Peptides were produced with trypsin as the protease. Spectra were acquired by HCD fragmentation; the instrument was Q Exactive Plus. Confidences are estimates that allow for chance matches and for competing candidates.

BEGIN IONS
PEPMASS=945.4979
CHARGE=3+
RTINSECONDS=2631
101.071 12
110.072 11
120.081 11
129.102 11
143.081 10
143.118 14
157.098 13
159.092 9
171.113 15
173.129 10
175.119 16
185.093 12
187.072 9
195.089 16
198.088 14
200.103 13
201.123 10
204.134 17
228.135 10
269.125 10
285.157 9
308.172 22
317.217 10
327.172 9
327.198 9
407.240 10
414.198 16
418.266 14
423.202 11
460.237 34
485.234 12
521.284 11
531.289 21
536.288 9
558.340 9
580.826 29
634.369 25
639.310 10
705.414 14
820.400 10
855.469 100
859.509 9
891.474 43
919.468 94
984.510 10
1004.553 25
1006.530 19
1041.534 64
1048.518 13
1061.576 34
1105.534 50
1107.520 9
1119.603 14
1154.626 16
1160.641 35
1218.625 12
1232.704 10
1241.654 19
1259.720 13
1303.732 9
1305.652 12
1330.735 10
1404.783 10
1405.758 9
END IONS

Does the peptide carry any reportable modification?
Yes, as follows: oxidation on M27.

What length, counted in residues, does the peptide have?
Length: 28 residues.

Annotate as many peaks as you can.
175.12 y1 | 423.20 y3 | 536.29 y4 | 919.47 y8 | 460.24 y8(2+) | 1048.52 y9 | 1105.53 y10 | 1218.63 y11 | 1305.65 y12 | 195.09 b2 | 308.17 b3 | 407.24 b4 | 521.28 b5 | 634.37 b6 | 891.47 b9 | 1004.55 b10 | 1061.58 b11 | 531.29 b11(2+) | 1160.64 b12 | 580.83 b12(2+) | 1259.72 b13 | 855.47 y8-CH4SO | 984.51 y9-CH4SO | 1041.53 y10-CH4SO | 1154.63 y11-CH4SO | 1241.65 y12-CH4SO | 129.10 int. GV-CO | 143.08 int. AA | 143.12 int. IG-CO | 157.10 int. GV | 171.11 int. IG | 173.13 int. SI-CO | 187.07 int. GE | 200.10 int. AQ | 201.12 int. SI | 228.14 int. NI | 285.16 int. NIG | 414.20 int. NIGE | 101.07 immonium Q | 110.07 immonium H

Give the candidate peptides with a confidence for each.
#1 GHLVNIGEAIGVVAAQSIGEPGTQLTM[+15.9949]R: confident

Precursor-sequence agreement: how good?
The mass error is -1.3 ppm, as the calculated m/z is 945.4992.

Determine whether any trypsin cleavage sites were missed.
No site was missed.